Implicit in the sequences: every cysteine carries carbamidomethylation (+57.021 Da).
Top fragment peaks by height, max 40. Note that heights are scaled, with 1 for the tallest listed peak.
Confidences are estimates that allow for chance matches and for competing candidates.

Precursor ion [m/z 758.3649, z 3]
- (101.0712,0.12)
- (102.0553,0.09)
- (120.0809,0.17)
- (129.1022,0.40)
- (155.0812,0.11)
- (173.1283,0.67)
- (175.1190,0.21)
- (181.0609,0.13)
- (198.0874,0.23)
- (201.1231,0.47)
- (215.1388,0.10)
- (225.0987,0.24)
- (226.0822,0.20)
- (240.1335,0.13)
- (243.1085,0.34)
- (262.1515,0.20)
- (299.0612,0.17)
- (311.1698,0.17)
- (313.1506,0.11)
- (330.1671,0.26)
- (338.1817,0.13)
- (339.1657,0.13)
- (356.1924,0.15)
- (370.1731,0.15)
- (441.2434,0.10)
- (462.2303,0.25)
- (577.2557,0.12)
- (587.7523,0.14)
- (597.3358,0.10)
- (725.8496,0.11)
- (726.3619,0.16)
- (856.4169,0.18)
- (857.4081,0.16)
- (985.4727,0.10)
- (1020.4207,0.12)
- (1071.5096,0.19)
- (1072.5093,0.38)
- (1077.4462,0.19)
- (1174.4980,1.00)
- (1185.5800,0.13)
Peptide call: QNIFGPSQKVPGGEQEDAESR 0.99
Modified residues: none
Chemical formula: C95H149N29O36
Theoretical neutral mass: 2272.0720 Da
Matched intensity: 56%
Backbone bonds with an ion: 10 of 20
From protein: E3 ubiquitin-protein ligase RNF213 (RNF213, Q63HN8)
Taxon: Homo sapiens
Residues whose order the peaks leave open: Q1-N2, F4-G5, P6-V10, G13-E16, A18-E19
Peak annotations: 1174.50: y11, 243.11: b2, 462.23: y4, 225.10: b2-H2O, 175.12: y1, 262.15: y2, 226.08: b2-NH3, 1077.45: y10, 311.17: int. VPGG, 120.08: imm F, 857.41: y16²⁺, 726.36: b7-H2O, 356.19: b3, 370.17: int. GPSQ, 587.75: y11²⁺, 338.18: b3-H2O, 339.17: b3-NH3, 101.07: a1, 1020.42: y9, 577.26: y5, 155.08: int. GP, 313.15: int. PSQ, 441.24: int. PSQK, 102.06: imm E

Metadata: The sample was taken from Homo sapiens. The sample: strain: primary human umbilical vein endothelial cells (HUVEC); material: cells; extract: nuclear protein fraction; treatment: untreated control; method: Q Exactive, data-dependent label-free. enzyme=trypsin. How were the ions fragmented? By HCD.